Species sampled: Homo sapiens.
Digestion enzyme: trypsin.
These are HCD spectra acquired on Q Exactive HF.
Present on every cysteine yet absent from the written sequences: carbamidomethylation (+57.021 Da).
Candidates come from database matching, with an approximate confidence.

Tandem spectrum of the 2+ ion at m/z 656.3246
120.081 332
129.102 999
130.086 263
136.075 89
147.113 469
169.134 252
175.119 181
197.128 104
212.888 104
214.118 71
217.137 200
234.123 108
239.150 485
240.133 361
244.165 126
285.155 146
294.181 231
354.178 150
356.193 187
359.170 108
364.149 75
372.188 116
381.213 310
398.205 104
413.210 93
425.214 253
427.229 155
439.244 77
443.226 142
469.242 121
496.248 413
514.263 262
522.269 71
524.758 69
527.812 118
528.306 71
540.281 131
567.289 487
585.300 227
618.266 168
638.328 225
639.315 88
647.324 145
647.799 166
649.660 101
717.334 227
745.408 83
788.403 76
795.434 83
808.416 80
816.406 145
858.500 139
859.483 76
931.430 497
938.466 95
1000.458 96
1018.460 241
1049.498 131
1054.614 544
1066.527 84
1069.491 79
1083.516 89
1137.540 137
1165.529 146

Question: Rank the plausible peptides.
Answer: RDSQMVVDSFK (99%)

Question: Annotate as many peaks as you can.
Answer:
y1 147.113
y2 294.181
y3 381.213
y7^2+ 413.210
b3 359.170
b5 618.266
b6 717.334
b7 816.406
b8 931.430
b9 1018.460
b10 1165.529
y1-H2O 129.102
y1-NH3 130.086
b9-H2O 1000.458
a7 788.403
a10 1137.540
immonium F 120.081

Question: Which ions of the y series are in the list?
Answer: y1, y2, y3 and y7.

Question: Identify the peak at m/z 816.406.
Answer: m/z 816.406 is labelled b7, which refers to the first 7 residues (RDSQMVV), charge 1+.

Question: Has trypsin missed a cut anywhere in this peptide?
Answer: 1: after R1.

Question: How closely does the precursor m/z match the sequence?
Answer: The expected m/z is 656.3217, making the error +4.4 ppm.